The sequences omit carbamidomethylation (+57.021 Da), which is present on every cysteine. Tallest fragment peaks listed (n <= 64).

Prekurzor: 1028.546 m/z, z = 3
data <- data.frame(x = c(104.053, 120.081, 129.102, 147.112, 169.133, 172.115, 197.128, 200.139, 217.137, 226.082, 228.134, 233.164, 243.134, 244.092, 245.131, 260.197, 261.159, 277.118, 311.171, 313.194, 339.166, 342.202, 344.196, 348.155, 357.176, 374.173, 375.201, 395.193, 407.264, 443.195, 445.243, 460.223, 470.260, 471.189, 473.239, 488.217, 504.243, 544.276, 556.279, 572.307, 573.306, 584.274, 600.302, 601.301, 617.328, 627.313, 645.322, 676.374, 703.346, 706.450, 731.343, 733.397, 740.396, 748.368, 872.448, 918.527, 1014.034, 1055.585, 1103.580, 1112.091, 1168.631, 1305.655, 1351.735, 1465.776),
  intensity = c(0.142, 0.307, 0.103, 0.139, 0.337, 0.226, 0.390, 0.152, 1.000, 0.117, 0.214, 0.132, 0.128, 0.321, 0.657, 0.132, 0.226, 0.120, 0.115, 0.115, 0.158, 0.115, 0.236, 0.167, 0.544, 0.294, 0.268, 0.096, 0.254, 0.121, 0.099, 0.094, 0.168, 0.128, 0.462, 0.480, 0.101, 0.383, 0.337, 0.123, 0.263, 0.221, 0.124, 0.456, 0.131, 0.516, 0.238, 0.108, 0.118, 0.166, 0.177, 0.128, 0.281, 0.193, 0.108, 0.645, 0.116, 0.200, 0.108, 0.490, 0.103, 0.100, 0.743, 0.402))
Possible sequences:
1) MLENIFLPVFEATINPQAHPDLSVFLK: 99%
Molecular formula: C145H223N33O39S
Share of listed intensity explained: 83%
Backbone bonds with an ion: 15 of 26
Observed mass: 3082.616 Da
Order not shown by the fragments: M1-L2, P8-V9, F10-I14, P16-A18, P20-D21, L22-V24
Explained peaks: 147.112: y1; 260.197: y2; 407.264: y3; 706.450: y6; 918.527: y8; 1055.585: y9; 1351.735: y12; 676.374: y12 2+; 1465.776: y13; 733.397: y13 2+; 1014.034: y18 2+; 1112.091: y20 2+; 1168.631: y21 2+; 245.131: b2; 374.173: b3; 488.217: b4; 601.301: b5; 748.368: b6; 129.102: y1-H2O; 1103.580: y20-NH3 2+; 471.189: b4-NH3; 584.274: b5-NH3; 731.343: b6-NH3; 217.137: a2; 460.223: a4; 573.306: a5; 169.133: int. PV-CO; 197.128: int. PV; 200.139: int. NI-CO; 226.082: int. EN-H2O; 228.134: int. NI; 233.164: int. IF-CO; 243.134: int. LE; 244.092: int. EN; 261.159: int. IF; 277.118: int. FE; 339.166: int. LEN-H2O; 344.196: int. PVF; 348.155: int. FEA; 357.176: int. LEN; 375.201: int. NIF; 470.260: int. LENI; 473.239: int. PVFE; 504.243: int. ENIF; 544.276: int. PVFEA; 645.322: int. PVFEAT; 104.053: Imm-M; 120.081: Imm-F

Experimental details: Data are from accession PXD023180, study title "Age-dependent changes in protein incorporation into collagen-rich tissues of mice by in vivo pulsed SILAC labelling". Sample source (organism): Mus musculus. The sample: treatment: pulsed SILAC heavy lysine diet. Proteolytic enzyme: trypsin. Frag. method: HCD.